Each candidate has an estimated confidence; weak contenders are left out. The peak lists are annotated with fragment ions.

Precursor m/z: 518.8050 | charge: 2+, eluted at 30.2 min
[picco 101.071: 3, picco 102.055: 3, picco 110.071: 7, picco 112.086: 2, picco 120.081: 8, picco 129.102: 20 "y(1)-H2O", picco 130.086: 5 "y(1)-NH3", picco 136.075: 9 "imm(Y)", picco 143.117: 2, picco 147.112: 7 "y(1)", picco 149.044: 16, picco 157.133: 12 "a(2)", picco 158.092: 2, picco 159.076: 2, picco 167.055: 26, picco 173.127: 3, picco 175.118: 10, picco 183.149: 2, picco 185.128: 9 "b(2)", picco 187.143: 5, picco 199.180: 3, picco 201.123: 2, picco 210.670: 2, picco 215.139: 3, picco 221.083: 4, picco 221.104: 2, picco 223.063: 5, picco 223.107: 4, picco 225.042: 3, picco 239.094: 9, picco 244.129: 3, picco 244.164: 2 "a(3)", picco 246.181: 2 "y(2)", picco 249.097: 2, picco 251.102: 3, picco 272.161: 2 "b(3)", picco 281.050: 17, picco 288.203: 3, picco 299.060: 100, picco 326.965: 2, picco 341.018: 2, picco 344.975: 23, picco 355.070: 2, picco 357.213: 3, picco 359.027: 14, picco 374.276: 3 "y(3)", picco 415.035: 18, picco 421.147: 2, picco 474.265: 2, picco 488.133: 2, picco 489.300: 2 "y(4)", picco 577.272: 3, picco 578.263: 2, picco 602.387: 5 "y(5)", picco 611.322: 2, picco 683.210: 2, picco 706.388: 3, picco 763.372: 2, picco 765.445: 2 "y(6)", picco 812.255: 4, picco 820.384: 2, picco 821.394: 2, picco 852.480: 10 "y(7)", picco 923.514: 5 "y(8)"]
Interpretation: LASYLDKVK
Est. probability: 99%
Modifications: none; Monoisotopic mass: 1035.5964 Da; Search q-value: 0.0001; Protein match: Keratin, type I cytoskeletal 18 (Krt18, P05784); Protein's organism: Mus musculus; Stretches of unproven order: none

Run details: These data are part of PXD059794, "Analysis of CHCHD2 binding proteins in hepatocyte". The sample material stems from Mus musculus. Adenoviral human CHCHD2 overexpression in primary mouse hepatocytes; lysate precleared with protein A/G agarose, immunoprecipitated with anti-CHCHD2 or rabbit IgG, eluted in SDS loading buffer at 95°C; LC-MS/MS on Q Exactive HF. Conditions of this sample: material: primary hepatocytes; genotype: overexpression of human CHCHD2 (adenovirus); extract: co-immunoprecipitation eluate. The protein sample was treated with trypsin for digestion. Instrument = Q Exactive HF.